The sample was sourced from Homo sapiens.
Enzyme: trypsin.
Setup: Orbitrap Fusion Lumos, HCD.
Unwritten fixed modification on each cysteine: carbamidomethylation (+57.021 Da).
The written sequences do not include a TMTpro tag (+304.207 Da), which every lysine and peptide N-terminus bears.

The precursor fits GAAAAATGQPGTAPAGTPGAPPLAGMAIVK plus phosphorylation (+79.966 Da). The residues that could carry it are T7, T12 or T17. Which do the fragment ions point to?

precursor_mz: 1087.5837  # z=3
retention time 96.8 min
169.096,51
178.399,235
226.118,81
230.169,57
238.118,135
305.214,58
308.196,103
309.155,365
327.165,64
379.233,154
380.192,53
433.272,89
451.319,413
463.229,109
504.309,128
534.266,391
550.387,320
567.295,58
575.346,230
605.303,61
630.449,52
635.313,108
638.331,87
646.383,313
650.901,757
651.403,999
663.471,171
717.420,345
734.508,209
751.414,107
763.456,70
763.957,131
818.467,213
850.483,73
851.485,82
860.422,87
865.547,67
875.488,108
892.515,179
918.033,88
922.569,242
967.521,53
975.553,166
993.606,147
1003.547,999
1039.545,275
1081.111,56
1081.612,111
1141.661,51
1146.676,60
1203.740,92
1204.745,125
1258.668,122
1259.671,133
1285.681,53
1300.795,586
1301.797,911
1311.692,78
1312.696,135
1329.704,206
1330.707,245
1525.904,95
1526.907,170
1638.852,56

The modification is placed on T17, which gives GAAAAATGQPGTAPAGT(ph)PGAPPLAGMAIVK. A modification at T17 accounts for b12 at 1258.668 and b13 at 1329.704, whereas one at T12 does not. Take b7 at 818.467, b9 at 1003.547 and b13 at 1329.704: this evidence fits T17 and not T7.

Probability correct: 0.99
Identified fragments: 1003.547 (b9) | 651.403 (y10^2+ iso1) | 1301.797 (y10 iso1) | 650.901 (y10^2+) | 1300.795 (y10) | 451.319 (y1) | 717.420 (b6) | 550.387 (y2) | 646.383 (b5) | 1330.707 (b13 iso1) | 922.569 (y6) | 575.346 (b4) | 818.467 (b7) | 734.508 (y4) | 1329.704 (b13) | 663.471 (y3) | 1526.907 (y13 iso1) | 975.553 (a9) | 379.233 (internal APPL) | 993.606 (y7) | 1259.671 (b12 iso1) | 504.309 (b3) | 1204.745 (y9 iso1) | 1258.668 (b12) | 875.488 (b8) | 308.196 (internal PPL) | 1525.904 (y13) | 1203.740 (y9) | 433.272 (b2) | 226.118 (internal QP) | 1311.692 (b13-18) | 763.456 (y13^2+) | 865.547 (y5) | 327.165 (internal PGTA) | 567.295 (internal PPLAGM) | 305.214 (tag ion) | 169.096 (internal AP)